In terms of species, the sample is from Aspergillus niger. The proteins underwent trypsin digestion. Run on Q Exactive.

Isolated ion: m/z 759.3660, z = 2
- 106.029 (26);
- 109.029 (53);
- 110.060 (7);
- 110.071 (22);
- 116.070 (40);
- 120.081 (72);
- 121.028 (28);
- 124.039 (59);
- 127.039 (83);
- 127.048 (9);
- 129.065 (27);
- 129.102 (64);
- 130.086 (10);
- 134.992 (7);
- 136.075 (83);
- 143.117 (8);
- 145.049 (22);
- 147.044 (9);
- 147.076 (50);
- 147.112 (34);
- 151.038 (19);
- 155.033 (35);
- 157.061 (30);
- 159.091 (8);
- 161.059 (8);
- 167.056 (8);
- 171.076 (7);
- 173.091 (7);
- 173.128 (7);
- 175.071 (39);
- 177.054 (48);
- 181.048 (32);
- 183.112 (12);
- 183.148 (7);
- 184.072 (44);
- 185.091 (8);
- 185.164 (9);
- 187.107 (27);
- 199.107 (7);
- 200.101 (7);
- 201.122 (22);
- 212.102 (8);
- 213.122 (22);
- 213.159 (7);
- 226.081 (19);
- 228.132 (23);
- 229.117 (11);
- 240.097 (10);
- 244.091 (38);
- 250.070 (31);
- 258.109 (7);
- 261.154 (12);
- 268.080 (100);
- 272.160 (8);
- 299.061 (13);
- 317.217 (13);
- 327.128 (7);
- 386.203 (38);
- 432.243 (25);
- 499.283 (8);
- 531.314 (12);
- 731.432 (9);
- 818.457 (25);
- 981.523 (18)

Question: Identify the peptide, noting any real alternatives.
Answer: SSSSSTYSSIVDAVK
Reliability: secure

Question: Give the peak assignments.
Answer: 129.102 = y(1)-H2O; 130.086 = y(1)-NH3; 136.075 = immonium Y; 147.076 = a(2); 147.112 = y(1); 157.061 = b(2)-H2O; 175.071 = b(2); 244.091 = b(3)-H2O; 317.217 = y(3); 432.243 = y(4); 531.314 = y(5); 731.432 = y(7); 818.457 = y(8); 981.523 = y(9)

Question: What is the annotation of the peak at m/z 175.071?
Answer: m/z 175.071 is labelled b(2), which refers to the first 2 residues (SS), charge 1+.

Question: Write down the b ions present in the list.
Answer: b2.

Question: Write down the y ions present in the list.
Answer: y1, y3, y4, y5, y7, y8 and y9.

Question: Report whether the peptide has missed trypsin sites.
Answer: No site was missed.